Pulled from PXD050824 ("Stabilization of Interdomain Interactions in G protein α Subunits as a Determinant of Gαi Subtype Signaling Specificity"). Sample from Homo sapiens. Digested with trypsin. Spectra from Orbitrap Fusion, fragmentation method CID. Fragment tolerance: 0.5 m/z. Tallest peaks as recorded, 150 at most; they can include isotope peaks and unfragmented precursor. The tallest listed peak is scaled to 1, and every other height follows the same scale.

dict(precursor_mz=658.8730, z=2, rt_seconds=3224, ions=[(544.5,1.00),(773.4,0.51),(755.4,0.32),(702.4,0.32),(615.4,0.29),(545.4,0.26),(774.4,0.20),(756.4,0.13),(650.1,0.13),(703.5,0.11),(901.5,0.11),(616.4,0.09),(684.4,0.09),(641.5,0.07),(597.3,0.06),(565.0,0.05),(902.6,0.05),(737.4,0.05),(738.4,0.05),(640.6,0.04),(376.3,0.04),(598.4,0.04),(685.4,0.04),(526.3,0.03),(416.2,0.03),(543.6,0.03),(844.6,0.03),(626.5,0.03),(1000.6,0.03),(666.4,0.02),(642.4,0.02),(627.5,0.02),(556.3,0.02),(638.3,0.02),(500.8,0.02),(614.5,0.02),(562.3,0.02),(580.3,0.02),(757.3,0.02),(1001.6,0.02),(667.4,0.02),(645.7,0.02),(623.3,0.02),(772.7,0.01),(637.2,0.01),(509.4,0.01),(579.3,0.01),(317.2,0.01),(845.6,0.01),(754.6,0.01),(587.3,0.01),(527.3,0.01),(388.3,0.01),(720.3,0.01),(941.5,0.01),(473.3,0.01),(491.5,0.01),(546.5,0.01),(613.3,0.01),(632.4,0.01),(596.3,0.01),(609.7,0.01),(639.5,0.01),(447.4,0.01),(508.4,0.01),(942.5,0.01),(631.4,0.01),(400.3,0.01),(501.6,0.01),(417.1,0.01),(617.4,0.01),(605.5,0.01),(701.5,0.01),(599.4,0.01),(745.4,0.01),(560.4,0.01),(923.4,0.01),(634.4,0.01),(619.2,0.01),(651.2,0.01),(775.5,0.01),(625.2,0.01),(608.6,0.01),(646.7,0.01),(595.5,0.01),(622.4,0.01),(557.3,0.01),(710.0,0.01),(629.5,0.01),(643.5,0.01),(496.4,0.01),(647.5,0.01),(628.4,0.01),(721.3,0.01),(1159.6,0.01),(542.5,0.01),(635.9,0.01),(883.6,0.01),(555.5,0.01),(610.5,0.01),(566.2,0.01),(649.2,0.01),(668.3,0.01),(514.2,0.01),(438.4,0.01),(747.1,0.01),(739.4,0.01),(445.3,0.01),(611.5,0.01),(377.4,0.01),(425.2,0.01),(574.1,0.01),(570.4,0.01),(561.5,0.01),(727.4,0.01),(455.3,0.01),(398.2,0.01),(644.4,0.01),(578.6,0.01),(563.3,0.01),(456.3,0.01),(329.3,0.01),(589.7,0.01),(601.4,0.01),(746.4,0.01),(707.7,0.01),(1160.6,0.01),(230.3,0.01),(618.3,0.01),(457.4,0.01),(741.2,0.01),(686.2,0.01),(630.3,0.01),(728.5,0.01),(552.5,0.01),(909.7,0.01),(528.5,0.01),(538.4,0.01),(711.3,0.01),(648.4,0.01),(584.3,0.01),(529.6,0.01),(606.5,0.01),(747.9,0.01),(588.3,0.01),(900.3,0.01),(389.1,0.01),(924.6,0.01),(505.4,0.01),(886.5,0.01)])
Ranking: {"TSQVGAASAPAK[TMT6plex]": "secure, 99%"}
PTMs: a TMT 6/10/11-plex tag on K12
Chemical formula: C53[13C]4H98N15[15N]O19
Explained intensity: 67%
Bonds covered: 8 of 11
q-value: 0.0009
Species: Homo sapiens
Neutral mass: 1315.731 Da
Order taken from the database: T1-S2, P10-A11
Peaks accounted for: 544.5 y3 | 773.4 y6 or b9 | 755.4 b9-H2O | 702.4 y5 | 615.4 y4 | 545.4 y3 13C | 650.1 precursor-H2O 2+ | 703.5 y5 13C | 901.5 y8 | 616.4 y4 13C | 684.4 b8-H2O | 597.3 b7-H2O | 565.0 y10 2+ | 902.6 y8 13C | 376.3 y1 | 416.2 b4 | 844.6 y7 | 1000.6 y9 | 1001.6 y9 13C | 845.6 y7 13C | 417.1 b4 13C | 377.4 y1 13C